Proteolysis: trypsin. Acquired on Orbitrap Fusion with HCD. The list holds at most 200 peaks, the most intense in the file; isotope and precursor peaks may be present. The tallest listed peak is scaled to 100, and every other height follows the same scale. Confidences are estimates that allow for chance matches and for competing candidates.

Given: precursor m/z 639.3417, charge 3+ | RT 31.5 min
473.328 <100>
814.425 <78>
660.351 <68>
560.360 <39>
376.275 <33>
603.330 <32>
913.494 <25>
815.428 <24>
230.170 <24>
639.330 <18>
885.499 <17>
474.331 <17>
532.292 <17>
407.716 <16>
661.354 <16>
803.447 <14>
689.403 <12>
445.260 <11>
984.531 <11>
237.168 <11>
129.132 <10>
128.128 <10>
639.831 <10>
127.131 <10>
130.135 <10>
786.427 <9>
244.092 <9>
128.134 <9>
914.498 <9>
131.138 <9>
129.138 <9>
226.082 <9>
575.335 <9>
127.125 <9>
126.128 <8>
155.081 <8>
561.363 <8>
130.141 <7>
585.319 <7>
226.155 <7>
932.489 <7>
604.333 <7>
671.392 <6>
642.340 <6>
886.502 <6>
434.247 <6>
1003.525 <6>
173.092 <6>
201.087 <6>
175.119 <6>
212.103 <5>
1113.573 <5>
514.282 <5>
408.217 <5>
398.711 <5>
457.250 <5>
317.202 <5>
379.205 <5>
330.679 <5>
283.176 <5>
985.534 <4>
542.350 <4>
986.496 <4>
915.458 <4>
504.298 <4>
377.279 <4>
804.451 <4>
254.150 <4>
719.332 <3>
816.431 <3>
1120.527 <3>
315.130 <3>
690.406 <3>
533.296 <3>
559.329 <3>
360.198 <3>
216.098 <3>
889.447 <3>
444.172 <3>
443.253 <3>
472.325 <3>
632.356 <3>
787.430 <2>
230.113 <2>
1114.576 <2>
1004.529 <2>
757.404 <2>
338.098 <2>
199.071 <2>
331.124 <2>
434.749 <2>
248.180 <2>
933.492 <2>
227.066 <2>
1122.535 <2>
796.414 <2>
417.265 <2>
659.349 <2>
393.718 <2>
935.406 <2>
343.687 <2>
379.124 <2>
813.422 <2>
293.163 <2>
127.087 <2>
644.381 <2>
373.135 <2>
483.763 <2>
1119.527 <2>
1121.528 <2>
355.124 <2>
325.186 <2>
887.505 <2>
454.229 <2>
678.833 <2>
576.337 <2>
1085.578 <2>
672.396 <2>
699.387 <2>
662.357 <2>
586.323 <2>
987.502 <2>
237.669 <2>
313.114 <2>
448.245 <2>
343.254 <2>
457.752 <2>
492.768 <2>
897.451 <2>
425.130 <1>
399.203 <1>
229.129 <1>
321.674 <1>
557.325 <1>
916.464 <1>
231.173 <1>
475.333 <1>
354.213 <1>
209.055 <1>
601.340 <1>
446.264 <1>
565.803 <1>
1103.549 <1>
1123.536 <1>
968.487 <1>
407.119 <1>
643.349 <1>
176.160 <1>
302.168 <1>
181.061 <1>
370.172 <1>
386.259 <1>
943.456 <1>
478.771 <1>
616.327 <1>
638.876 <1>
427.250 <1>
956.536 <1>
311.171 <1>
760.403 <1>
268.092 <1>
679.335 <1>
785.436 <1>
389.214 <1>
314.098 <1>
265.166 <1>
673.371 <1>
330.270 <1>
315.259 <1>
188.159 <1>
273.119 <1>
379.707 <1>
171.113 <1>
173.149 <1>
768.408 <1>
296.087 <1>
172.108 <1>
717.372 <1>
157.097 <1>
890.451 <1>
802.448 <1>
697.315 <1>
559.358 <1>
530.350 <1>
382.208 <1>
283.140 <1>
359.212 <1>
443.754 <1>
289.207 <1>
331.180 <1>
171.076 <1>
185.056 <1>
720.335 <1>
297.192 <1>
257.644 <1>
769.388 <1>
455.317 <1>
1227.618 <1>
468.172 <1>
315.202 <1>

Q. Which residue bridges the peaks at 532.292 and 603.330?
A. The gap equals 71.038 and corresponds to alanine (A), which has a residue mass of 71.037.

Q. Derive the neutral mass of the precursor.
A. Subtract 1.00728 from the m/z and multiply the result by 3: 1915.003 Da.

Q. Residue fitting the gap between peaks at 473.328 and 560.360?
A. They sit 87.032 apart, and that matches serine (S) (residue mass 87.032).

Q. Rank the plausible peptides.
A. [TMT6plex]-SQSAGPGVAENESPK[TMT6plex]
Confidence: secure, 99%
Other contenders: -

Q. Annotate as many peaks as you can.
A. tag reporter (126.128), int GP-CO (127.087), tag reporter (127.125), tag reporter (127.131), tag reporter (128.128), tag reporter (128.134), tag reporter (129.132), tag reporter (129.138), tag reporter (130.135), tag reporter (130.141), tag reporter (131.138), int GP (155.081), int GV (157.097), int VA (171.113), int AE-CO (173.092), int AE (201.087), int GPG (212.103), int QS (216.098), int EN-H2O (226.082), whole tag (230.170), whole tag M+1 (231.173), y2(2+) (237.168), y2(2+) M+1 (237.669), int EN (244.092), int PGV (254.150), int AGPG (283.140), a1 (289.207), int GPGV (311.171), int NES-H2O (313.114), int AEN (315.130), b1 (317.202), int PGVA (325.186), int NES (331.124), int ENE-H2O (355.124), int ENE (373.135), y1 (376.275), y1 M+1 (377.279), a2 (417.265), b2-H2O (427.250), int AENE (444.172), b2 (445.260), b2 M+1 (446.264), int PGVAE (454.229), y2-H2O (455.317), y2 (473.328), y2 M+1 (474.331), y2 M+2 (475.333), a3 (504.298), b3-H2O (514.282), b3 (532.292), b3 M+1 (533.296), y3-H2O (542.350), y3 (560.360), y3 M+1 (561.363), a4 (575.335), a4 M+1 (576.337), b4-H2O (585.319), b4-H2O M+1 (586.323), b4 (603.330), b4 M+1 (604.333), a5 (632.356), b5-H2O (642.340), b5-H2O M+1 (643.349), b5 (660.351), b5 M+1 (661.354), b5 M+2 (662.357), y4-H2O (671.392), y4-H2O M+1 (672.396), y4 (689.403), y4 M+1 (690.406), b6 (757.404), y5-H2O (785.436), a7 (786.427), a7 M+1 (787.430), b7-H2O (796.414), y5 (803.447), y5 M+1 (804.451), b7 (814.425), b7 M+1 (815.428), b7 M+2 (816.431), a8 (885.499), a8 M+1 (886.502), a8 M+2 (887.505), b8 (913.494), b8 M+1 (914.498), y6-NH3 (915.458), y6-NH3 M+1 (916.464), y6 (932.489), y6 M+1 (933.492), a9 (956.536), b9 (984.531), b9 M+1 (985.534), y7-NH3 (986.496), y7-NH3 M+1 (987.502), y7 (1003.525), y7 M+1 (1004.529), a10 (1085.578), b10 (1113.573), b10 M+1 (1114.576), b11 (1227.618)
Apparently also in the isolation window: [TMT6plex]-LTDNSEVDR/2 at m/z 639.33, with y1 (175.119), y3 (389.214), b3 (559.329), b4 (673.371), y6 (719.332), b5 (760.403), b6 (889.447), y8 (935.406)